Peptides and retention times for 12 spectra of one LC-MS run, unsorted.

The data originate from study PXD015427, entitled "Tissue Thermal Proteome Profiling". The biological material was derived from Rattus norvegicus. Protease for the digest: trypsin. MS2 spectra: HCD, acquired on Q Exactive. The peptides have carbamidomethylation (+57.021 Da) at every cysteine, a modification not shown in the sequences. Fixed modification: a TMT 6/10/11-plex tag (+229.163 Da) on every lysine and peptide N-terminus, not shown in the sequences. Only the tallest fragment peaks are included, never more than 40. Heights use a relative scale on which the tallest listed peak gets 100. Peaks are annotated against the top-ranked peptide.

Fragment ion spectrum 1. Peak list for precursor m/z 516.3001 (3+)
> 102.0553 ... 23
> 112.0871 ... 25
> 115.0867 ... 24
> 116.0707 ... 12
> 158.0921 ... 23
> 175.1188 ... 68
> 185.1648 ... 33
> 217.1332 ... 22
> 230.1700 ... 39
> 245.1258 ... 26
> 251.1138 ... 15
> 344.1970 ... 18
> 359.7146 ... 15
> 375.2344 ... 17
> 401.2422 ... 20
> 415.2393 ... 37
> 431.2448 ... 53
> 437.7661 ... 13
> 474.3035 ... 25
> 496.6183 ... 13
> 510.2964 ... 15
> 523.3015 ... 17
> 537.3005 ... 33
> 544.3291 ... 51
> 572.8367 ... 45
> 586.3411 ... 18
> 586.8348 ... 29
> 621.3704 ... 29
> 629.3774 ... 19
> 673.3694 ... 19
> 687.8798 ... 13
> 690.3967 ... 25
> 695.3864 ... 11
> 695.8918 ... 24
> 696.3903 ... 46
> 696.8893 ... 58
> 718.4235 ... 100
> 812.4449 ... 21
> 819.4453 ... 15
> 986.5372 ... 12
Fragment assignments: {"102.06": "immonium E", "112.09": "immonium R-NH3", "158.09": "y1-NH3", "175.12": "y1", "230.17": "intact tag", "245.13": "y2-NH3", "344.20": "internal PFV", "359.71": "y6²⁺", "375.23": "y3", "415.24": "b6²⁺", "431.24": "b3", "437.77": "y7²⁺", "474.30": "y4", "510.30": "parent-H2O³⁺", "537.30": "b8²⁺", "544.33": "b4", "586.83": "b9²⁺", "621.37": "y5", "673.37": "b5", "718.42": "y6", "812.44": "b6-NH3", "986.54": "y8-NH3"}
Ranked matches:
#1 SGGIERPFVLSR [99%]
tR = 39.4 min

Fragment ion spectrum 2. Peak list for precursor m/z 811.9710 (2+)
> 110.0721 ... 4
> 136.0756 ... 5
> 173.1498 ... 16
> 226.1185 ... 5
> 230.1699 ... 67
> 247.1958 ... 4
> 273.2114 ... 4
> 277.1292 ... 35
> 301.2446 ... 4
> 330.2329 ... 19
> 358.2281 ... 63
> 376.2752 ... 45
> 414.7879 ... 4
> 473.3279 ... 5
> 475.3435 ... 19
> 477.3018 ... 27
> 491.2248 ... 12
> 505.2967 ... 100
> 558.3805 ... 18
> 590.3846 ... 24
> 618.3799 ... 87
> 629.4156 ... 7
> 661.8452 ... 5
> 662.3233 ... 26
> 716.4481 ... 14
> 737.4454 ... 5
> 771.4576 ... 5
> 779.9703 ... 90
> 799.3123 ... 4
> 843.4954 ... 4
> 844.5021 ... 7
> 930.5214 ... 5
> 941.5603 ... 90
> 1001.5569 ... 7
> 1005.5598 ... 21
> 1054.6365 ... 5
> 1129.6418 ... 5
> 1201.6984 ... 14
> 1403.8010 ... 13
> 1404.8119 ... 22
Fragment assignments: {"226.12": "internal PQ", "230.17": "intact tag", "330.23": "a1", "358.23": "b1", "376.28": "y1", "475.34": "y2", "477.30": "a2", "505.30": "b2", "558.38": "y3-CH4SO", "590.38": "a3", "618.38": "b3", "629.42": "y4-CH4SO", "716.45": "y5-CH4SO", "779.97": "parent-CH4SO²⁺", "843.50": "b5", "844.50": "y6-CH4SO", "930.52": "b6", "941.56": "y7-CH4SO", "1001.56": "b7", "1005.56": "y7"}
Ranked matches:
#1 QFLPQSAM[+15.9949]VK [99%]
tR = 44.3 min

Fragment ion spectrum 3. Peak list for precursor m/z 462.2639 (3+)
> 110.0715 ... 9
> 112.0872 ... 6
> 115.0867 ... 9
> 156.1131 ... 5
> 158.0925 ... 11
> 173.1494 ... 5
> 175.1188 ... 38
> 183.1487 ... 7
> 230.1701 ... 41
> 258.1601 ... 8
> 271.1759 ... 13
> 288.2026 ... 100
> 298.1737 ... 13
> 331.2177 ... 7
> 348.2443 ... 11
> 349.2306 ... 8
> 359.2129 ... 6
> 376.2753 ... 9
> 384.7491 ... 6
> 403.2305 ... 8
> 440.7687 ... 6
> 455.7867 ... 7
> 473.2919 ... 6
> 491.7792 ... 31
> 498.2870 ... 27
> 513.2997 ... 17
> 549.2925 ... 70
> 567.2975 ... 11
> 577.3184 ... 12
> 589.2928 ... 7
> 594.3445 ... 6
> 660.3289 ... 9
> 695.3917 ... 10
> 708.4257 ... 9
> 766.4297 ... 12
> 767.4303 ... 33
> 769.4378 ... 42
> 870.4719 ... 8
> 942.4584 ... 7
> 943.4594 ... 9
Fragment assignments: {"112.09": "immonium R-NH3", "158.09": "y1-NH3", "175.12": "y1", "230.17": "intact tag", "258.16": "b2²⁺", "271.18": "y2-NH3", "288.20": "y2", "298.17": "b3-NH3²⁺", "331.22": "a1", "359.21": "b1", "403.23": "y3", "491.78": "b7²⁺", "498.29": "b2-NH3", "549.29": "b8²⁺", "589.29": "y5", "660.33": "y6", "708.43": "b4-NH3", "870.47": "y8"}
Ranked matches:
#1 ERPLAADDLR [99%]
tR = 28.5 min

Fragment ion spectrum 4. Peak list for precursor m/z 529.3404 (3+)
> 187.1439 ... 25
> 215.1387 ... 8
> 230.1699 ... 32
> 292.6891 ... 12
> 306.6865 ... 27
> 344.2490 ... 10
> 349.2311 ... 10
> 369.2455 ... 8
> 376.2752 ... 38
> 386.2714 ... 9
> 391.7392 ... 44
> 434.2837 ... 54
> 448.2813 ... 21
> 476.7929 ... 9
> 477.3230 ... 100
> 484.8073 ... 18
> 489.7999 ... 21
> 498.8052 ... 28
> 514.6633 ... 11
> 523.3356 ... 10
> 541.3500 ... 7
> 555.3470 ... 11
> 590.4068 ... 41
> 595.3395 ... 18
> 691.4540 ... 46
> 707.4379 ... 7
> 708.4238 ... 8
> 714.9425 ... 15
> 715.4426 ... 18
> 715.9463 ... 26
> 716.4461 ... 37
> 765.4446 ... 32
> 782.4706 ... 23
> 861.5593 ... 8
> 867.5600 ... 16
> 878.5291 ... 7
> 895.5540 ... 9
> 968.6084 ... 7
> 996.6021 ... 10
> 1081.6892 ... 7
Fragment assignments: {"187.14": "internal IT-CO", "215.14": "internal IT", "230.17": "intact tag", "306.69": "b3²⁺", "376.28": "y1", "386.27": "b1", "391.74": "b5²⁺", "448.28": "b6²⁺", "477.32": "y2", "489.80": "b7-H2O²⁺", "498.81": "b7²⁺", "523.34": "parent-H2O³⁺", "555.35": "b8²⁺", "590.41": "y3", "595.34": "b3-NH3", "691.45": "y4", "707.44": "b4-H2O", "708.42": "b4-NH3", "765.44": "b5-NH3", "782.47": "b5", "861.56": "y6", "867.56": "a6", "878.53": "b6-NH3", "895.55": "b6", "968.61": "a7", "996.60": "b7"}
Ranked matches:
#1 RPELGITLTK [99%]
tR = 44.9 min

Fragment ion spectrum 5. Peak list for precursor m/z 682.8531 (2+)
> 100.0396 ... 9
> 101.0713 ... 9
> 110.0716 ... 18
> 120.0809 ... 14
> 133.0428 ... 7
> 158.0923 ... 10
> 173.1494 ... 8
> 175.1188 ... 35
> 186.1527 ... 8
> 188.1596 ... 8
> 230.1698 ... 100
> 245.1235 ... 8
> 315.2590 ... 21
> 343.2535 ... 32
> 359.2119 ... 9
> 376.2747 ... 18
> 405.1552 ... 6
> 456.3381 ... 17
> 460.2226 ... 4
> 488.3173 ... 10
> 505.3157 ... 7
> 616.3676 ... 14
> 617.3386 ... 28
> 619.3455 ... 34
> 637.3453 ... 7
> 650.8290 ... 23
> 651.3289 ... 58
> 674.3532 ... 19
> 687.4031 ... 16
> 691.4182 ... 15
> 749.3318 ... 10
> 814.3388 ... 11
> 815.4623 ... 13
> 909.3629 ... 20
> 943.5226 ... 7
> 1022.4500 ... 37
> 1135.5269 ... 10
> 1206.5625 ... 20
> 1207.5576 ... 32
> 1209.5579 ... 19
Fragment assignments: {"101.07": "immonium Q", "133.04": "immonium C(cam)", "158.09": "y1-NH3", "175.12": "y1", "230.17": "intact tag", "245.12": "y2-NH3", "315.26": "a1", "343.25": "b1", "405.16": "y3-NH3", "456.34": "b2", "616.37": "b3", "687.40": "b4", "749.33": "y6", "815.46": "b5", "909.36": "y7", "943.52": "b6", "1022.45": "y8"}
Ranked matches:
#1 IICAQQCSR [99%]
tR = 29.3 min

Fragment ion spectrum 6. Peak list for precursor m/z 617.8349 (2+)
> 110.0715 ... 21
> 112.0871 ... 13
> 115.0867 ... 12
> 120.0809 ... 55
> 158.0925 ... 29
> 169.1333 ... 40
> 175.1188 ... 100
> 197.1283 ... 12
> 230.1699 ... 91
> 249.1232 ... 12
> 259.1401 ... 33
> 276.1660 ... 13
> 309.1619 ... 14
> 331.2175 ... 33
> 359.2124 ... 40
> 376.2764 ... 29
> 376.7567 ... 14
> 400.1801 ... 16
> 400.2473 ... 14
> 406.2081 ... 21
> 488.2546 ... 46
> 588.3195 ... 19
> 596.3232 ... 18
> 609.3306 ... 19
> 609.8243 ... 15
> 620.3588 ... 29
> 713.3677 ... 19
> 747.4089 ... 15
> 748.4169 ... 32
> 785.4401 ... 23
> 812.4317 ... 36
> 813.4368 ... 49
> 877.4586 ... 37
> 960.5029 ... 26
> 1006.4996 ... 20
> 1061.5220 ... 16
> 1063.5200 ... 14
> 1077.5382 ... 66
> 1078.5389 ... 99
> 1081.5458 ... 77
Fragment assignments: {"112.09": "immonium R-NH3", "120.08": "immonium F", "158.09": "y1-NH3", "175.12": "y1", "230.17": "intact tag", "259.14": "y2-NH3", "276.17": "y2", "331.22": "a1", "359.21": "b1", "406.21": "y3-NH3", "488.25": "b2", "588.32": "a3", "713.37": "b4", "747.41": "y6", "812.43": "b5"}
Ranked matches:
#1 EEQPVFTR [95%]
tR = 30.3 min

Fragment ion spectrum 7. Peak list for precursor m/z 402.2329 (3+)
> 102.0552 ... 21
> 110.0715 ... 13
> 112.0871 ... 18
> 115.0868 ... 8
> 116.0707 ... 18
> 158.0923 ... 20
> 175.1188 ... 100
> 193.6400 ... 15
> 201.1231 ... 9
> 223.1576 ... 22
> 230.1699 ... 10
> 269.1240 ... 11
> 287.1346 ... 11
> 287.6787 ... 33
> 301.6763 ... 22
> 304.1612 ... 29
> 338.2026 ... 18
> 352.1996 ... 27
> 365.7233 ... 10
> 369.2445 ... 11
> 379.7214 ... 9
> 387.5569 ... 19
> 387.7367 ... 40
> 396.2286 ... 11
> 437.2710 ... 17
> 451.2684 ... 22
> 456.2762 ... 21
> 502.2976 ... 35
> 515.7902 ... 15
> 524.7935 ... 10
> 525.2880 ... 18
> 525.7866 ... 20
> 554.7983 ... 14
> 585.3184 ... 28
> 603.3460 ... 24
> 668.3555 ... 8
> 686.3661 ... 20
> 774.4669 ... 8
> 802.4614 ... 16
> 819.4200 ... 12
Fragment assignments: {"102.06": "immonium E", "112.09": "immonium R-NH3", "158.09": "y1-NH3", "175.12": "y1", "193.64": "b1²⁺", "201.12": "internal TV", "230.17": "intact tag", "287.13": "y2-NH3", "301.68": "b3²⁺", "304.16": "y2", "352.20": "b4²⁺", "396.23": "parent-H2O³⁺", "451.27": "b6²⁺", "456.28": "b2-NH3", "502.30": "y4", "515.79": "b7²⁺", "585.32": "b3-NH3", "603.35": "y5", "686.37": "b4-NH3", "774.47": "a5", "802.46": "b5", "819.42": "y7"}
Ranked matches:
#1 RSETVVER [99%]
tR = 16.1 min

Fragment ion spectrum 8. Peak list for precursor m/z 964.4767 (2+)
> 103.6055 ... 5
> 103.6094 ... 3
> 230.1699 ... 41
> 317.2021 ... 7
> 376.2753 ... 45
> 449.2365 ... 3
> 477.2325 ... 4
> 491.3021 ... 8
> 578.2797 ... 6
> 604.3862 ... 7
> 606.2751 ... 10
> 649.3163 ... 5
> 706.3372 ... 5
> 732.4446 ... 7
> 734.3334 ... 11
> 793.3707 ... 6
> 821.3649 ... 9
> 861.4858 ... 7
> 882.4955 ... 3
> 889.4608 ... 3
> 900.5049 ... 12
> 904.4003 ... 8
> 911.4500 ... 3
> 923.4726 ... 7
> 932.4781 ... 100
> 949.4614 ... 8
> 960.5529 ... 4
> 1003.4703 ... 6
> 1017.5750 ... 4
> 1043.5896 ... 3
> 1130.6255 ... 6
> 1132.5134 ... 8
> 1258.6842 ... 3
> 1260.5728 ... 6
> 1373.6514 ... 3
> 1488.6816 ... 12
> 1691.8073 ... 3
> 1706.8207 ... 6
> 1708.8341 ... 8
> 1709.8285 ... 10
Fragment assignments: {"230.17": "intact tag", "317.20": "b1", "376.28": "y1", "449.24": "a2", "477.23": "b2", "491.30": "y2", "578.28": "a3", "604.39": "y3", "606.28": "b3", "706.34": "a4", "732.44": "y4", "734.33": "b4", "793.37": "a5", "821.36": "b5", "861.49": "y5", "904.40": "b6-CH4SO", "932.48": "parent-CH4SO²⁺", "960.55": "y6", "1003.47": "b7-CH4SO", "1043.59": "y7-CH4SO", "1130.63": "y8-CH4SO", "1132.51": "b8-CH4SO", "1258.68": "y9-CH4SO", "1260.57": "b9-CH4SO", "1373.65": "b10-CH4SO", "1488.68": "b11-CH4SO"}
Ranked matches:
#1 SCEQSM[+15.9949]VEQLDK [99%]
tR = 31.5 min

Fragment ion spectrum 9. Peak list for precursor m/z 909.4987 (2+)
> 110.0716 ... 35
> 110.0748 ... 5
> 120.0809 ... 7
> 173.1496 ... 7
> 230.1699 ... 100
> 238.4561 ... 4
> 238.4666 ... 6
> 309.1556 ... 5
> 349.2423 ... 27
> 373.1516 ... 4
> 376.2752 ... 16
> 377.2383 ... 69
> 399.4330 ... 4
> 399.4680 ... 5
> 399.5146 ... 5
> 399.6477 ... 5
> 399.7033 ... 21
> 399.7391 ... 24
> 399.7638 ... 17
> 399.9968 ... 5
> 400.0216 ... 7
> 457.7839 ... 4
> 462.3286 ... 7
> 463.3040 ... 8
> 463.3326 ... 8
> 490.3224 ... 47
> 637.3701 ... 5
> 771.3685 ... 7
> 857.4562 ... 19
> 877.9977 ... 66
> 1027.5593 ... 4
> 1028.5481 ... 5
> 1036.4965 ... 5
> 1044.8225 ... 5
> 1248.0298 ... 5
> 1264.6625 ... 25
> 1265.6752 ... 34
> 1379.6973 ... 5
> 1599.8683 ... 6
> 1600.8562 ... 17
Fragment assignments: {"120.08": "immonium F", "230.17": "intact tag", "349.24": "a1", "373.15": "internal PGM[+15.9949]A", "376.28": "y1", "377.24": "b1", "462.33": "a2", "463.30": "y2", "490.32": "b2", "637.37": "y4", "857.46": "y6", "1027.56": "y8"}
Ranked matches:
#1 FLPGM[+15.9949]AVGYSSSK [99%]
tR = 49.5 min

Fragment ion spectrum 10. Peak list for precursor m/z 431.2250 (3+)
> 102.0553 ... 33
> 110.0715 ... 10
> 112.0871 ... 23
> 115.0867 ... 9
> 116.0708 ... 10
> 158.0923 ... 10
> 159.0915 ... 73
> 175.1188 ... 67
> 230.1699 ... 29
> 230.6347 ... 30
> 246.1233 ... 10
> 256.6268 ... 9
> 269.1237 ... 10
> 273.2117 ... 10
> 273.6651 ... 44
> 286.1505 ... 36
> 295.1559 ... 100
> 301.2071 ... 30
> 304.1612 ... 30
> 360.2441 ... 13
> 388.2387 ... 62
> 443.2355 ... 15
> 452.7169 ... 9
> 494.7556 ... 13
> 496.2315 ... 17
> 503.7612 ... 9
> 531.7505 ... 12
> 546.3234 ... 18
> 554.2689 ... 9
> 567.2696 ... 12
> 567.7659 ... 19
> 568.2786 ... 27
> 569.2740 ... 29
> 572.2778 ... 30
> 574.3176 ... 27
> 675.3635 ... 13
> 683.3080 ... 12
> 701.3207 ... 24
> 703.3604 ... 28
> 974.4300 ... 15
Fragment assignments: {"102.06": "immonium E", "112.09": "immonium R-NH3", "158.09": "y1-NH3", "159.09": "immonium W", "175.12": "y1", "230.17": "intact tag", "230.63": "y3²⁺", "273.21": "a1", "286.15": "y2-H2O", "295.16": "y4²⁺", "301.21": "b1", "304.16": "y2", "360.24": "a2", "388.24": "b2", "443.24": "y3-NH3", "452.72": "y6²⁺", "494.76": "b6²⁺", "496.23": "y7²⁺", "546.32": "a3", "572.28": "y4-NH3", "574.32": "b3", "675.36": "a4", "701.32": "y5-NH3", "703.36": "b4", "974.43": "y7-NH3"}
Ranked matches:
#1 ASWEERER [99%]
tR = 20.9 min

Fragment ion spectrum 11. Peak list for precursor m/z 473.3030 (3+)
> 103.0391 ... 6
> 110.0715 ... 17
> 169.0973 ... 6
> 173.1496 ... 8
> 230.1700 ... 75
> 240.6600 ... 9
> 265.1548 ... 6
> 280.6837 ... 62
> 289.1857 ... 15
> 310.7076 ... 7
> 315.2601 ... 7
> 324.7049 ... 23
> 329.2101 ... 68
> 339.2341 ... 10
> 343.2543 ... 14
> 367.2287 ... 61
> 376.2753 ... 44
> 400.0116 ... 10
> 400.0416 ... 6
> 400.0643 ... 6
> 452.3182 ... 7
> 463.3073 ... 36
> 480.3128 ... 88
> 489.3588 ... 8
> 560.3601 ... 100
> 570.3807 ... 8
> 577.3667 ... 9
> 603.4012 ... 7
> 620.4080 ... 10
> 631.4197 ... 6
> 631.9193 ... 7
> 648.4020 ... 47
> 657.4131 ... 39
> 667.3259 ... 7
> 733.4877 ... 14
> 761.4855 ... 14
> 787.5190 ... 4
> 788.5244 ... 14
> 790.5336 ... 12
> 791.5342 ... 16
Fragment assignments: {"110.07": "immonium H", "169.10": "internal PA", "230.17": "intact tag", "240.66": "b2²⁺", "280.68": "y3²⁺", "289.19": "b3²⁺", "324.70": "b4²⁺", "329.21": "y4²⁺", "339.23": "a1", "367.23": "b1", "376.28": "y1", "452.32": "a2", "463.31": "y2", "480.31": "b2", "560.36": "y3", "577.37": "b3", "620.41": "a4", "648.40": "b4", "657.41": "y4", "733.49": "a5", "761.49": "b5"}
Ranked matches:
#1 HLPALPPSK [99%]
tR = 39.0 min

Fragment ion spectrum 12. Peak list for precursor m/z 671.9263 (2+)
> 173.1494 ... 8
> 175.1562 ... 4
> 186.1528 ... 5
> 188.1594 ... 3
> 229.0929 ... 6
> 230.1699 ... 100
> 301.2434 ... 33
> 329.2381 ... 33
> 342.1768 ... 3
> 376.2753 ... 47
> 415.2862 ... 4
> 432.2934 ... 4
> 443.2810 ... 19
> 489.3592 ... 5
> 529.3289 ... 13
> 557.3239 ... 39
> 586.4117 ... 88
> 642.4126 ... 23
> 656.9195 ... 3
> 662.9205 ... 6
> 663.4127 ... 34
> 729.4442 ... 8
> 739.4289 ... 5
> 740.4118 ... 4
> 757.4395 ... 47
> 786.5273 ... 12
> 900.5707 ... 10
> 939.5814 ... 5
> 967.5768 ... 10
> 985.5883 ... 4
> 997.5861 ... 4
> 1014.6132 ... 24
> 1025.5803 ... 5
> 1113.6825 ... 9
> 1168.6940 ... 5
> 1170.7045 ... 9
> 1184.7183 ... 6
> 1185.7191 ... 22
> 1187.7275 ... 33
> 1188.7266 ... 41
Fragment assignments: {"229.09": "internal NN", "230.17": "intact tag", "301.24": "a1", "329.24": "b1", "342.18": "internal NNL", "376.28": "y1", "415.29": "a2", "443.28": "b2", "489.36": "y2", "529.33": "a3", "557.32": "b3", "586.41": "y3", "662.92": "parent-H2O²⁺", "663.41": "parent-NH3²⁺", "729.44": "a5", "739.43": "b5-H2O", "740.41": "b5-NH3", "757.44": "b5", "786.53": "y5", "900.57": "y6", "939.58": "a7", "967.58": "b7", "997.59": "y7-NH3", "1014.61": "y7"}
Ranked matches:
#1 VNNLSPLK [99%]
tR = 44.2 min